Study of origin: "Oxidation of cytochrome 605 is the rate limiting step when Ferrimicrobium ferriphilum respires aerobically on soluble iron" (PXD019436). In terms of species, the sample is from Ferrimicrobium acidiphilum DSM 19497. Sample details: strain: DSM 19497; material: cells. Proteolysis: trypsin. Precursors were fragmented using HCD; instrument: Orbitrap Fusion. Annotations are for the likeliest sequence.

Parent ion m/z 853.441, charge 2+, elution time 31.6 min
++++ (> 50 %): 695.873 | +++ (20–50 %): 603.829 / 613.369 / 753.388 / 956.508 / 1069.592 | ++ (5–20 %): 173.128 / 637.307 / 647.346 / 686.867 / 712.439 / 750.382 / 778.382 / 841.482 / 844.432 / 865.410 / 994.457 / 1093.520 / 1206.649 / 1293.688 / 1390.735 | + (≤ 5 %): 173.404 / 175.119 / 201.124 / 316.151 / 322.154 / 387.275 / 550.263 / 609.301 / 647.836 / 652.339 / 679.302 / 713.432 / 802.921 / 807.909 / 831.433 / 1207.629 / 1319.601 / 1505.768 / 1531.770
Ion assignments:
- a2, 173.128
- y1, 175.119
- b2, 201.124
- b3, 316.151
- internal-PSH, 322.154
- y3, 387.275
- internal-PSHLD, 550.263
- y10^2, 603.829
- y5, 613.369
- y11^2, 647.346
- internal-PSHLDE, 679.302
- y12-18^2, 686.867
- y12^2, 695.873
- y6, 712.439
- b7, 750.382
- y13^2, 753.388
- y14^2, 802.921
- y7, 841.482
- p-18^2, 844.432
- b8, 865.410
- y8, 956.508
- b9, 994.457
- y9, 1069.592
- b10, 1093.520
- y10, 1206.649
- y11, 1293.688
- y12, 1390.735
- y13, 1505.768
- b14, 1531.770
Candidates:
  TVDPSHLDEVPQ[+0.9840]IVR (prob. 0.98)
Formula: C74H120N20O26
Monoisotopic mass: 1704.8683 Da
Intensity explained: 91%
Bond coverage: 12 of 14
Taxon: Ferrimicrobium acidiphilum
Neutral mass: 1704.867 Da
Residues the ladder does not order: P11-Q12, I13-V14